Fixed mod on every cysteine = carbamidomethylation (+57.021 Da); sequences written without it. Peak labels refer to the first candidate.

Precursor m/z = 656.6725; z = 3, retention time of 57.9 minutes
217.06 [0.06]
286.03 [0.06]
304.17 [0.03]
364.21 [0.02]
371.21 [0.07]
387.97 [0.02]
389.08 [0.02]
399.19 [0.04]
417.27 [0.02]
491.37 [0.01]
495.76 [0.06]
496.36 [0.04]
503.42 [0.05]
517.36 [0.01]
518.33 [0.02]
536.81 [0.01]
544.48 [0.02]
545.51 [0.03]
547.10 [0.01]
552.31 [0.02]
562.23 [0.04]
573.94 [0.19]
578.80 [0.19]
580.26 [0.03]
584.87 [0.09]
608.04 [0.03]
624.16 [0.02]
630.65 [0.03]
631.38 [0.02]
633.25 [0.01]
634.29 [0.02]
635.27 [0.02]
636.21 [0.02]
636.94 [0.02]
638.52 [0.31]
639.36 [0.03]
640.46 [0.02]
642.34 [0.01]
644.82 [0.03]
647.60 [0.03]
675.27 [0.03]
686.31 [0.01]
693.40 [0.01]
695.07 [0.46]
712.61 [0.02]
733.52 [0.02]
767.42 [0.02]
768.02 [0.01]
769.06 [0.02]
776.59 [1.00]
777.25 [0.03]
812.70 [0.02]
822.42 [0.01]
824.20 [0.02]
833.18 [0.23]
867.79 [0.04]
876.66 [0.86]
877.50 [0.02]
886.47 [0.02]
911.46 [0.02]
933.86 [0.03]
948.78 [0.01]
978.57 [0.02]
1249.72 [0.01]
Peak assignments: 217.06 b2, 286.03 b3-H2O, 304.17 b3, 399.19 b4-H2O, 495.76 y8 2+, 503.42 y4, 545.51 y9 2+, 552.31 a5, 562.23 b5-H2O, 573.94 y10 2+, 578.80 y15-H2O 3+, 580.26 b5, 584.87 y15 3+, 638.52 y11 2+, 675.27 b6-H2O, 695.07 y12 2+, 767.42 y13-H2O 2+, 776.59 y13 2+, 833.18 y14 2+, 876.66 y15 2+, 886.47 y7-NH3, 933.86 y16 2+
Putative peptide: TDSLYIEGVSERDVRTK
P(correct): 0.99
Chemical formula: C83H138N24O31 | Calculated monoisotopic mass: 1966.9960 Da | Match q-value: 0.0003 | From protein: DNA-directed RNA polymerase subunit epsilon (rpoY, O31718) | Residues: 20-36 | Measured neutral mass: 1966.996 Da

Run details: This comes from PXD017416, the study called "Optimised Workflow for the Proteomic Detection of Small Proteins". The specimen is from Bacillus subtilis subsp. subtilis str. 168. Recorded for this sample: strain: 168 trp+; material: cells; extract: Lys-C digest; method: LTQ Orbitrap Elite, CID. Fragmentation by CID. MS2 resolution: low (0.5 m/z tolerance).